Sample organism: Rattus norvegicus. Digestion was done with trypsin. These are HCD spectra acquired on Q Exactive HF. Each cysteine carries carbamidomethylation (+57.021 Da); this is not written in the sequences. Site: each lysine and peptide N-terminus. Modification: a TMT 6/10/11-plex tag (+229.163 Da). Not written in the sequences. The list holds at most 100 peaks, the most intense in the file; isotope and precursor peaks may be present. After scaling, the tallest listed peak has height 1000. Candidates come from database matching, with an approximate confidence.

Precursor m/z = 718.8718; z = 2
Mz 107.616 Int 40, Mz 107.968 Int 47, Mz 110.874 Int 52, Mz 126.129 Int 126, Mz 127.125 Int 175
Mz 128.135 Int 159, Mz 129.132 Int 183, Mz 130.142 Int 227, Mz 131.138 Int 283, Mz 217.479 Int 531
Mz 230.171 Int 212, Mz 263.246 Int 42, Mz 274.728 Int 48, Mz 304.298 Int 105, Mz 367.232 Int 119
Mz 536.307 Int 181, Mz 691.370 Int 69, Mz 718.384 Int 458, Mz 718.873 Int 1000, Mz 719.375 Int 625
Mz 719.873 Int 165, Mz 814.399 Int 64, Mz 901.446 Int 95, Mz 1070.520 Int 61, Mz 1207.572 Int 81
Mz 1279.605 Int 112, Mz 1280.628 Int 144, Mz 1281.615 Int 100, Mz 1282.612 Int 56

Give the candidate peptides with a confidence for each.
HQQYDCK 95%

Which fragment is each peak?
126.13 reporter ion | 127.13 reporter ion | 128.14 reporter ion | 129.13 reporter ion | 130.14 reporter ion | 131.14 reporter ion | 230.17 whole tag | 367.23 b1 | 536.31 y2 | 718.87 precursor++ | 719.38 precursor++ isotope | 719.87 precursor++ 2nd isotope | 814.40 y4 | 901.45 b5 | 1070.52 y6

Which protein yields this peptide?
Active breakpoint cluster region-related protein (Abr, A0A0G2JTR4), residues 341 to 347.

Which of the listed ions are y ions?
y2, y4 and y6.

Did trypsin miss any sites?
Missed sites: 0.